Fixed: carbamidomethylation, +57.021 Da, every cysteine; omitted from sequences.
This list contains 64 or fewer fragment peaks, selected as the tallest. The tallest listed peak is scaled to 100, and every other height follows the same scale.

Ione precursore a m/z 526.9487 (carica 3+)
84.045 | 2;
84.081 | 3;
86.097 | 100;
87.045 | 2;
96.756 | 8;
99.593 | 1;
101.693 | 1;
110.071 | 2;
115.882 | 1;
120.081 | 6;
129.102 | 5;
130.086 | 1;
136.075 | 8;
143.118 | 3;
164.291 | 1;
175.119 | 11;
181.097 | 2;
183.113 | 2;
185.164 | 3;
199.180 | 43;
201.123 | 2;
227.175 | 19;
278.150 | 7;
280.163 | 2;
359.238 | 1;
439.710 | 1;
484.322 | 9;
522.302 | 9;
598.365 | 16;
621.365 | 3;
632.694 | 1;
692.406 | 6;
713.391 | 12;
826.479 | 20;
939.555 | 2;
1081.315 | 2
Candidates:
#1 VLCQSDAIAVYLAR (0.90)
PTMs: only the fixed ones; Molecular formula: C69H115N19O21S; Cleavages seen: 5 of 13; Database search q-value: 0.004; Observed mass: 1577.824 Da
Peak annotations:
* 84.045 = imm. Q-NH3
* 86.097 = imm. L/I
* 136.075 = imm. Y
* 175.119 = y1+
* 185.164 = a2+
* 359.238 = y3+
* 522.302 = y4+
* 621.365 = y5+
* 692.406 = y6+
Further peaks fit a co-eluting peptide: LLLDNPLVR [z=2] - b2+ 227.175, y4+ 484.322, y5+ 598.365, y6+ 713.391, y7+ 826.479, y8+ 939.555

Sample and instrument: Organism: Trichoplax sp. H2. Recorded for this sample: material: whole animals. Cleaved with trypsin. Instrument: Q Exactive (fragmentation by HCD).